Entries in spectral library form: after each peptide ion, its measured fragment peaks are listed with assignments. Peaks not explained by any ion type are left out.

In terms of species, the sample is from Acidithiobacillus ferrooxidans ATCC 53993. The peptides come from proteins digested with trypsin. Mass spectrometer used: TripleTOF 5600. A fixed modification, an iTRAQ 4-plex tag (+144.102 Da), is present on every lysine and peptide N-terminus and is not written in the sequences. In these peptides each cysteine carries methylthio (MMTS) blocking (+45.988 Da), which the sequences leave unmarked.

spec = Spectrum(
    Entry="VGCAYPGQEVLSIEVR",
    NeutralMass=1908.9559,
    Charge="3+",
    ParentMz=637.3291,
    ions=[(684.300,999,"b5"),(521.236,774,"b4"),(716.416,511,"y6"),(656.297,482,"a5"),(603.342,465,"y5"),(815.500,380,"y7"),(450.198,337,"b3"),(136.076,315,"imm(Y)"),(944.529,284,"y8"),(422.200,253,"a3"),(274.187,220,"y2"),(1129.611,196,"y10"),(145.109,180,"tag ion"),(175.117,166,"y1"),(605.328,129,"y11-NH3(2+)"),(1095.482,128,"b9"),(386.210,112,"y3-NH3"),(1112.599,109,"y10-NH3"),(403.225,105,"y3")]
)
Confidence: almost certain, 99%